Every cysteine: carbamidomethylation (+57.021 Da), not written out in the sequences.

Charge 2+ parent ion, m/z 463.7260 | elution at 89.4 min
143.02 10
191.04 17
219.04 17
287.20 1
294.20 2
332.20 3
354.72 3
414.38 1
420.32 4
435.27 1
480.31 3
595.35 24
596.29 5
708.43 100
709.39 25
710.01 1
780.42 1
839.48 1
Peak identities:
* 294.20 = y2 +FK
* 480.31 = y3 +W
* 595.35 = y4 +D
* 708.43 = y5 +I
* 354.72 = y5++
* 839.48 = y6 +M
* 420.32 = y6++
* 219.04 = b2 +SM
* 332.20 = b3 +I
* 780.42 = b6 +DWF
* 191.04 = a2
* 596.29 = y4 13C
* 709.39 = y5 13C
Rank 1: SMIDWFK
Chance of being right: 0.99
Mods: none
Formula: C44H63N9O11S
Precursor mass error: +0.7 ppm
Backbone bonds with an ion: 6 of 6
Source protein: Uncharacterized protein (mhp313, Q600Z0)
Observed mass: 925.437 Da
Order not fixed by the main ion series: none

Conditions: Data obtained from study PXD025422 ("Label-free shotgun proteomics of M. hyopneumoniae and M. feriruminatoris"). The study covers Mesomycoplasma hyopneumoniae 232 and Mycoplasma feriruminatoris. Sample conditions: strain: 232; material: cells; medium: Hayflick medium without glucose with 0.5% sodium pyruvate; time: 48 h growth. Protein cleavage by trypsin. Recorded with CID fragmentation (instrument: LTQ Orbitrap Velos). Fragment masses are of low resolution, good to about 0.5 m/z.